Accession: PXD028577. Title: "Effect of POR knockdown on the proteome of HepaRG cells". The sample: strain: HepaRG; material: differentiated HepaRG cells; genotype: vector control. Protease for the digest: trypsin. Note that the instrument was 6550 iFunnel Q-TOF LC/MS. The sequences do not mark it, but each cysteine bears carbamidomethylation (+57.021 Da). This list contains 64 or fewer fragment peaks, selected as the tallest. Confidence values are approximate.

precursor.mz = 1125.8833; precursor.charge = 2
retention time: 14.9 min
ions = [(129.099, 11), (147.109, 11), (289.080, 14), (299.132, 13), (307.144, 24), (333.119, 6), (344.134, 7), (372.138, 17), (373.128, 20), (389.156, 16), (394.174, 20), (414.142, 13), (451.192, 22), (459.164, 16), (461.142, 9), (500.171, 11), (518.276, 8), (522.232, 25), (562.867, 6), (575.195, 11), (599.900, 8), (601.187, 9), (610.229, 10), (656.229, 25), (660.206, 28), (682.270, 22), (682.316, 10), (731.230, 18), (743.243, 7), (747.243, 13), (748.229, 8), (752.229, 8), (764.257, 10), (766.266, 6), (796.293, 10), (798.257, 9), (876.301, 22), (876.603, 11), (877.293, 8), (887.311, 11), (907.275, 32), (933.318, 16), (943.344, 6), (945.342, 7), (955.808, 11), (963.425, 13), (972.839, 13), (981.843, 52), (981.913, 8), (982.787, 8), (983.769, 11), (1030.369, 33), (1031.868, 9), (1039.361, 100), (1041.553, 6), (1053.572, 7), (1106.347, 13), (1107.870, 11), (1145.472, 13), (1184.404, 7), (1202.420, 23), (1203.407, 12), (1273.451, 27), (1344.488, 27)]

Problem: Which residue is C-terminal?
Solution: It is lysine (K).

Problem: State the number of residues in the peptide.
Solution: Residues: 20.

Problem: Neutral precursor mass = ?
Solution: The calculation (m/z − 1.00728) × 2 returns 2249.752 Da.

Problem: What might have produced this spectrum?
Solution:
1. (ac)-MDPNCSCAAGDSCTCAGSCK	very high, 99%

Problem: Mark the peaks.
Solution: 307.144 y_2, 394.174 y_3, 451.192 y_4, 522.232 y_5, 682.270 y_6, 943.344 y_8, 1030.369 y_9, 1202.420 y_11, 1273.451 y_12, 1344.488 y_13, 796.293 y_15^2, 876.301 y_16^2, 933.318 y_17^2, 981.843 y_18^2, 1039.361 y_19^2, 289.080 b_2, 660.206 b_5, 747.243 b_6, 907.275 b_7, 1184.404 y_11-H2O, 972.839 y_18-H2O^2, 1203.407 b_11-H2O, 333.119 internal TCA, 459.164 internal PNCS

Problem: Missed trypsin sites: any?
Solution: None were missed.

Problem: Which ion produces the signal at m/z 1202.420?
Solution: mz=1202.420; ion=y_11; description=the last 11 residues (GDSCTCAGSCK), charge 1+